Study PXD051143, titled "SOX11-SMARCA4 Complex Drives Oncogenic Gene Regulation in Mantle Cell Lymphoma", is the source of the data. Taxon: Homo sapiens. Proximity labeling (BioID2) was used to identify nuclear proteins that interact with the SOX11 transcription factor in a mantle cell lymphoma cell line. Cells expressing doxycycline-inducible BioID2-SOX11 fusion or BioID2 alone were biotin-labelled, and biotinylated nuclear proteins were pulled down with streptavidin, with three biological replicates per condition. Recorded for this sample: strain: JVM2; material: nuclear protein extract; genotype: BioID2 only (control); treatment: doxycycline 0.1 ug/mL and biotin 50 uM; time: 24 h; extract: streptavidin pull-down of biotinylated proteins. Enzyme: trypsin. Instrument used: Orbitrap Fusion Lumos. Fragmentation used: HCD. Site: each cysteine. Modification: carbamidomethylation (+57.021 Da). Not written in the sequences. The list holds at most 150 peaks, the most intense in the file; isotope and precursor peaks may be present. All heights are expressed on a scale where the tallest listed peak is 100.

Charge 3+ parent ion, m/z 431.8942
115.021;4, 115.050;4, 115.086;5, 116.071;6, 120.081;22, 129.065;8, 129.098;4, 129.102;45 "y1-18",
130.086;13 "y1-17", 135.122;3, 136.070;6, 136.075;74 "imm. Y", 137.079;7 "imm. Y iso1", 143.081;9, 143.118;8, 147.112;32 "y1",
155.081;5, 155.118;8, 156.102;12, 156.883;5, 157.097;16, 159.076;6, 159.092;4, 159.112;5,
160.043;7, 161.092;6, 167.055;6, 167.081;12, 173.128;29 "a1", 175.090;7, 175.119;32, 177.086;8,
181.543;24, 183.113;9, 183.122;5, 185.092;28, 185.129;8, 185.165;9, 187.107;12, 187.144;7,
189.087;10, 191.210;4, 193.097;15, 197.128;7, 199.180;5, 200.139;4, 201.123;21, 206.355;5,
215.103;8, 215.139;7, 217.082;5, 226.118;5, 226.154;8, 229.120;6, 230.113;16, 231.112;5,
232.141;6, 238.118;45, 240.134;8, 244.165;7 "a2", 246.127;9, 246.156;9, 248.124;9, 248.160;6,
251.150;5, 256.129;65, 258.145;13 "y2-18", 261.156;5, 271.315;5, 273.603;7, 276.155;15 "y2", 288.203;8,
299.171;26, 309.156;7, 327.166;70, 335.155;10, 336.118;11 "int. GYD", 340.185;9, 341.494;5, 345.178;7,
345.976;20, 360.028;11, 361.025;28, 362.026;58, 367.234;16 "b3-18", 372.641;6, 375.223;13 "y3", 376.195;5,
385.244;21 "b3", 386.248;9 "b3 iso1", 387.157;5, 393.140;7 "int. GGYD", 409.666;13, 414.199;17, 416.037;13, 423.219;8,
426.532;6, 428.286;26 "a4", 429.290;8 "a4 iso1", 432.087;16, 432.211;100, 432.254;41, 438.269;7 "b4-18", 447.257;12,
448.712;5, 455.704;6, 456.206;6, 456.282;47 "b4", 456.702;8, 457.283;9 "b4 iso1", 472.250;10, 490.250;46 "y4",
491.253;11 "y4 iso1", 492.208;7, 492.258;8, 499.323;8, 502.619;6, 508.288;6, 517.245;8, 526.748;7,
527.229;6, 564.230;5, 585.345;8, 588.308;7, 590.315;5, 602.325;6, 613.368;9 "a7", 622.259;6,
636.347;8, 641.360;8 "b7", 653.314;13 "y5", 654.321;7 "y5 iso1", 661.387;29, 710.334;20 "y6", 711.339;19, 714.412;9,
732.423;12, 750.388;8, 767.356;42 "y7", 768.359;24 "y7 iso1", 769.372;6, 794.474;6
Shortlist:
1. K(lac)ALAAGGYDVEK (0.75)
2. none of these (0.25)
Neutral mass: 1292.661 Da